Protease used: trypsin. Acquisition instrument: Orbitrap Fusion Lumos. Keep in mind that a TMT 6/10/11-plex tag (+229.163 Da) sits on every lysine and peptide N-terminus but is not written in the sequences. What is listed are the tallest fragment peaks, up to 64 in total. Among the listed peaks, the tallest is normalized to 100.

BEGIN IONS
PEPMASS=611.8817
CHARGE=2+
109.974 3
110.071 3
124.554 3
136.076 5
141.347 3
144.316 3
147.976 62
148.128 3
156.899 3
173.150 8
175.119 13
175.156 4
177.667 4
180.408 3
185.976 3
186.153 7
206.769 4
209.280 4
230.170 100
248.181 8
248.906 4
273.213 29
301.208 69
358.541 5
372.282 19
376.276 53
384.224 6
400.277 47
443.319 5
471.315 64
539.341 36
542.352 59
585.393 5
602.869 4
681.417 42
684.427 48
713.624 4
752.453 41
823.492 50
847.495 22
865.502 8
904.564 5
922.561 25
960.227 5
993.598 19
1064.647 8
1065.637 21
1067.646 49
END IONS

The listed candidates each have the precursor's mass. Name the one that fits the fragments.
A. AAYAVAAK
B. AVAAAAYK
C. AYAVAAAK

Answer: B
The counts of b and y ions that match are 4 for A, 12 for B and 4 for C.

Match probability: 0.99
What each peak is: 230.170 -> tag ion, 301.208 -> b1, 471.315 -> b3, 542.352 -> b4, 376.276 -> y1, 823.492 -> y6, 684.427 -> b6, 400.277 -> b2, 681.417 -> y4, 752.453 -> y5, 539.341 -> y2, 273.213 -> a1, 922.561 -> y7, 847.495 -> b7, 372.282 -> a2, 136.076 -> imm Y, 443.319 -> a3